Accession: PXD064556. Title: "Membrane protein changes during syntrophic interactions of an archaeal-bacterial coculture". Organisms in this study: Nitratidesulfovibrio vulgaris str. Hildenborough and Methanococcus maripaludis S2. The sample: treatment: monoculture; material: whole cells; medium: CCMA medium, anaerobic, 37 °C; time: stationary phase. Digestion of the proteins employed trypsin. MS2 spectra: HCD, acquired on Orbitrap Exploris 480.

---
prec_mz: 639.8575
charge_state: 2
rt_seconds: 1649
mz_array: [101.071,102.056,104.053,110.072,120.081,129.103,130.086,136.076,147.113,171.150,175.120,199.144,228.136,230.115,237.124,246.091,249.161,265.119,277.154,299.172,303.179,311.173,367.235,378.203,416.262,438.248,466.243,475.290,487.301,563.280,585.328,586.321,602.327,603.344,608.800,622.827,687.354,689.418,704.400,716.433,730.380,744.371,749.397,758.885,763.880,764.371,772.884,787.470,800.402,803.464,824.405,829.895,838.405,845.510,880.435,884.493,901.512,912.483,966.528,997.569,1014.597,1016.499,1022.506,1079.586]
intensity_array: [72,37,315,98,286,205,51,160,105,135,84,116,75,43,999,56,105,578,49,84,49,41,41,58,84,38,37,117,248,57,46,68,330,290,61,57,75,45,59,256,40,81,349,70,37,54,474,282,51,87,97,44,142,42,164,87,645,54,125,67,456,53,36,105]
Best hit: TYINAIQNTIK (99%)
Mods: none; Mass error: +2.0 ppm; Share of listed intensity explained: 52%; Cleavages seen: 7 of 10; Protein match: Glutamine--fructose-6-phosphate aminotransferase [isomerizing] (glmS, Q6LWM9); Position in protein: 146-156; Organism: Methanococcus maripaludis; Observed mass: 1277.700 Da
Peak labels: 101.07 (imm. Q) | 129.10 (y1-H2O) | 130.09 (y1-NH3) | 136.08 (imm. Y) | 147.11 (y1) | 228.14 (int(IN)) | 237.12 (a2) | 249.16 (int(YI-CO)) | 265.12 (b2) | 277.15 (int(YI)) | 299.17 (int(INA)) | 378.20 (b3) | 475.29 (y4) | 563.28 (b5) | 586.32 (y5-NH3) | 603.34 (y5) | 716.43 (y6) | 787.47 (y7) | 884.49 (y8-NH3) | 901.51 (y8) | 997.57 (y9-NH3) | 1014.60 (y9)
Further peaks fit a co-eluting peptide: GATVHGHSLRLDENGMMFDALQR, charge 4, m/z 639.56; its peaks: 175.12 (y1) | 230.12 (b3) | 303.18 (y2) | 416.26 (y3) | 466.24 (b5) | 487.30 (y4) | 602.33 (y5) | 749.40 (y6) | 880.44 (y7)